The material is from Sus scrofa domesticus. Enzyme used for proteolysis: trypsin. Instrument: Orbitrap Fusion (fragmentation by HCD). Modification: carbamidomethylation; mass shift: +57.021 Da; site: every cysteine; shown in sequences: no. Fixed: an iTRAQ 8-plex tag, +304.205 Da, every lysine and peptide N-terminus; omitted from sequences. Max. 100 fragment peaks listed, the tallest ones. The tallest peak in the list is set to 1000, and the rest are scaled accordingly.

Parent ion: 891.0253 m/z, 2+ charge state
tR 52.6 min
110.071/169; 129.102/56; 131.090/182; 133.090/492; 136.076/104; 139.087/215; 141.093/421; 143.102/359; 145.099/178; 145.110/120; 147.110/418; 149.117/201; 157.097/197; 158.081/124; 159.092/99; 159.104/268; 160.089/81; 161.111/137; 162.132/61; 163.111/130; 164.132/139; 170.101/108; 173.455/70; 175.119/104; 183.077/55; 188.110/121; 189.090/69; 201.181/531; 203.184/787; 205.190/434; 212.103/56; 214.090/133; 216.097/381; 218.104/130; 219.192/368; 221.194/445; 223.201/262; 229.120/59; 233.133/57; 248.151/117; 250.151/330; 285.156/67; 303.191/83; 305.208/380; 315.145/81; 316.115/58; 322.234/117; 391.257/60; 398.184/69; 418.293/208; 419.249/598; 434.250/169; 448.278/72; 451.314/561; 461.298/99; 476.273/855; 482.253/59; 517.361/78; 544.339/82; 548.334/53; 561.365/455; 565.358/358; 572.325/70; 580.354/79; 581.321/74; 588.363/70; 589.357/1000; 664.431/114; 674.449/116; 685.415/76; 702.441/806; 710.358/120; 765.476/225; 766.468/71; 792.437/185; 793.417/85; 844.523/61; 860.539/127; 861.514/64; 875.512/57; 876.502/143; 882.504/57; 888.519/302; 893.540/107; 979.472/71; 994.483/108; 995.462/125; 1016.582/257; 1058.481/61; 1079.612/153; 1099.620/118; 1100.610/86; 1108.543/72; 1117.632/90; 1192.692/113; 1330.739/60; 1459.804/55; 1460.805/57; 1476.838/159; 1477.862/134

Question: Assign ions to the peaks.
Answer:
- y1 +K, 451.314
- y2 +N, 565.358
- y3 +V, 664.431
- y4 +T, 765.476
- y5 +Q, 893.540
- y6 +W, 1079.612
- y7 +L, 1192.692
- b1 +N, 419.249
- b2 +G, 476.273
- b3 +I, 589.357
- b4 +L, 702.441
- b5 +W, 888.519
- b6 +Q, 1016.582
- b7 +T, 1117.632
- b9 +VN, 1330.739
- y2-NH3, 548.334
- y5-H2O, 875.512
- y5-NH3, 876.502
- b3-NH3, 572.325
- b4-NH3, 685.415
- b7-H2O, 1099.620
- b7-NH3, 1100.610
- a1, 391.257
- a2, 448.278
- a3, 561.365
- a4, 674.449
- parent-NH3^2+, 882.504
- imm. W, 159.092

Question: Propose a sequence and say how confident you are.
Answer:
#1 NGILWQTVNK, almost certain, 99%

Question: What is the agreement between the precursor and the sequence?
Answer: The expected m/z is 891.0301, making the error -5.4 ppm.

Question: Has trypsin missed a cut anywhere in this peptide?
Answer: It has none.